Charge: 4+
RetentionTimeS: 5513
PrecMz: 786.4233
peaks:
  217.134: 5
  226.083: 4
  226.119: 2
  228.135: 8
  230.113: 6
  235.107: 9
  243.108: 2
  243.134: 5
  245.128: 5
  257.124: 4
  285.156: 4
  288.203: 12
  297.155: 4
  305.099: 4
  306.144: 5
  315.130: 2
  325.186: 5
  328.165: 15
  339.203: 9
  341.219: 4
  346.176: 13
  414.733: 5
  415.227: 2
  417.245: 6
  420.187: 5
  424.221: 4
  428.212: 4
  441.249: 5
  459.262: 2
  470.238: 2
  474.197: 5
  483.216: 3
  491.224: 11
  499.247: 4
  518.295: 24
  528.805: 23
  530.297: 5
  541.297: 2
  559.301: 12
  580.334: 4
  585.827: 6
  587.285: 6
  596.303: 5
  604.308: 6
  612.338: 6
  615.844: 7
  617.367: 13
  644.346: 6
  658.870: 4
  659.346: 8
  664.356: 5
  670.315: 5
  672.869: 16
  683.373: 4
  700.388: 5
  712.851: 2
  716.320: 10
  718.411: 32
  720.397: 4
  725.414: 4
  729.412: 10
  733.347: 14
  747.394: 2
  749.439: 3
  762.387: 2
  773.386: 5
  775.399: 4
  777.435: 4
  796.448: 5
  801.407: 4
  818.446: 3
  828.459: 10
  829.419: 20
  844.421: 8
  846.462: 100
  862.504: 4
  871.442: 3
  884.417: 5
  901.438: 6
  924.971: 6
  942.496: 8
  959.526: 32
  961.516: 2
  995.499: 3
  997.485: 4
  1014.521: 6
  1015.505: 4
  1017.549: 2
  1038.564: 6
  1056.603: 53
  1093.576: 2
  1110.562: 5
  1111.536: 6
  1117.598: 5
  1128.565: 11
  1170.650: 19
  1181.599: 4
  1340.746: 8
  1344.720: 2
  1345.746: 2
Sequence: AYANALEIIPFTLAENAGLNPIQTVTELR
Confidence in the match: confident
Alternative assignments: n/a
PTMs: none | Formula: C142H228N36O44 | Monoisotopic mass: 3141.6710 Da | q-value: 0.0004 | Precursor neutral mass: 3141.664 Da | Stretches of unproven order: A1-Y2, P10-A17, G18-L19, P21-I22, L28-R29
Fragment ions: 288.203 (y2), 417.245 (y3), 518.295 (y4), 617.367 (y5), 718.411 (y6), 846.462 (y7), 1056.603 (y9), 528.805 (y9++), 1170.650 (y10), 585.827 (y10++), 1340.746 (y12), 235.107 (b2), 306.144 (b3), 420.187 (b4), 491.224 (b5), 604.308 (b6), 733.347 (b7), 959.526 (b9), 828.459 (y7-H2O), 414.733 (y7-H2O++), 415.227 (y7-NH3++), 961.516 (y18-H2O++), 474.197 (b5-NH3), 587.285 (b6-NH3), 716.320 (b7-NH3), 829.419 (b8-NH3), 942.496 (b9-NH3), 1038.564 (b10-H2O), 217.134 (int(PF-CO)), 228.135 (int(LN)), 230.113 (int(QT)), 243.108 (int(NAG)), 243.134 (int(LE)), 245.128 (int(PF)), 257.124 (int(ANA)), 285.156 (int(GLN)), 315.130 (int(AEN)), 325.186 (int(LNP)), 328.165 (int(PFT-H2O)), 339.203 (int(PIQ)), 346.176 (int(PFT)), 428.212 (int(NALE)), 459.262 (int(IPFT)), 530.297 (int(PFTLA))

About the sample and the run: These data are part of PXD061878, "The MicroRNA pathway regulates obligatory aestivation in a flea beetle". The biological source of the sample is Psylliodes chrysocephalus. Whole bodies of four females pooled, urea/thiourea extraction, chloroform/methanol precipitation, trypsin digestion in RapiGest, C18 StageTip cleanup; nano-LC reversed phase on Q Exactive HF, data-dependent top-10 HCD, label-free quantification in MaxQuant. Proteins were digested with trypsin. Method used for fragmentation: HCD.